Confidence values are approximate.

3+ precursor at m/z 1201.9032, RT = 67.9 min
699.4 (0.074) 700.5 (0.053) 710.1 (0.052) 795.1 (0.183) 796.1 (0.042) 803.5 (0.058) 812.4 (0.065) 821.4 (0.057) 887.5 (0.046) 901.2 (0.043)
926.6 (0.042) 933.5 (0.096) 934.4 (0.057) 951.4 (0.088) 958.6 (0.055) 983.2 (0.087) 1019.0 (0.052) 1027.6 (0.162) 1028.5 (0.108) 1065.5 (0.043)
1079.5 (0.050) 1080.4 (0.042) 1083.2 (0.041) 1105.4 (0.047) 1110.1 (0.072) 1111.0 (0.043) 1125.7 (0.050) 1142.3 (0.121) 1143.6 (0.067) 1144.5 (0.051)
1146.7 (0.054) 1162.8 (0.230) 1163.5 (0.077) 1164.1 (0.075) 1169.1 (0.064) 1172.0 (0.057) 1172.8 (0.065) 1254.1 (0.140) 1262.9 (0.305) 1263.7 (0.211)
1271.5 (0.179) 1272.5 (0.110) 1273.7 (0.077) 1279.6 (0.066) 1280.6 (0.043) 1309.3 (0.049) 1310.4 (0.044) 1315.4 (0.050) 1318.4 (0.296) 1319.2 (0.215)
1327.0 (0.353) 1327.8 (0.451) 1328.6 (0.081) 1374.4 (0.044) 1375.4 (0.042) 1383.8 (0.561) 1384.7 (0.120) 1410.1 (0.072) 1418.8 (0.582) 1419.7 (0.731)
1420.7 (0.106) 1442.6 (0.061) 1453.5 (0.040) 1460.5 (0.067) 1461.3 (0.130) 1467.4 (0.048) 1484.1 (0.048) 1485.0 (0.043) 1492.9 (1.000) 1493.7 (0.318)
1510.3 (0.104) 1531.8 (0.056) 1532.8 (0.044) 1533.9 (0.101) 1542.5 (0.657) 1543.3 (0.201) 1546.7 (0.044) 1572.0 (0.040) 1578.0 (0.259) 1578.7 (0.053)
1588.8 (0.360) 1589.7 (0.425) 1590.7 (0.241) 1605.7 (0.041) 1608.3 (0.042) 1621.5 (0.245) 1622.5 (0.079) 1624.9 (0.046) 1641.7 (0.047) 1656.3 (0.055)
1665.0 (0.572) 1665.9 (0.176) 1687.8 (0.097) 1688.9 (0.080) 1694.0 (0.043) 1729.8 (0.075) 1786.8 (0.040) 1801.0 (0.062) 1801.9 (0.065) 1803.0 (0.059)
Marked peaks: 699.4 y6; 812.4 y7; 1143.6 y10; 1419.7 y12; 1589.7 y14; 983.2 y17²⁺; 1083.2 y19²⁺; 1162.8 y20²⁺; 1262.9 y22²⁺; 1327.0 y23²⁺; 1383.8 y24²⁺; 1492.9 y26²⁺; 1542.5 y27²⁺; 1578.0 y28²⁺; 1621.5 y29²⁺; 1665.0 y30²⁺; 951.4 b9; 1079.5 b10; 1254.1 y22-H2O²⁺; 1318.4 y23-H2O²⁺; 821.4 b8-NH3; 933.5 b9-H2O; 1027.6 b19-H2O²⁺; 1080.4 b10+i; 1144.5 y10+i; 1420.7 y12+i; 1590.7 y14+i
Best hit: FQSSAVM(ox)ALQEAC(cam)EAYLVGLFEDTN(deam)LC(cam)AIHAK
Confidence in the match: possible, 50%
Alternative assignments: FQSSAVM(ox)ALQ(deam)EAC(cam)EAYLVGLFEDTNLC(cam)AIHAK - unlikely, 15%
Positional isomers that this scan does not fully resolve.
Neutral mass: 3602.688 Da

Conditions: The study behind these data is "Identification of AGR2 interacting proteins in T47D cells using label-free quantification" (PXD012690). The material is from Homo sapiens. The sample: strain: T47D; material: cell lysate pull-down eluate; medium: DMEM high glucose with 10% fetal bovine serum. Cleavage enzyme: trypsin. Fragment spectra were generated by CID and measured on LTQ Orbitrap Velos. Expect fragment mass errors of up to 0.5 m/z.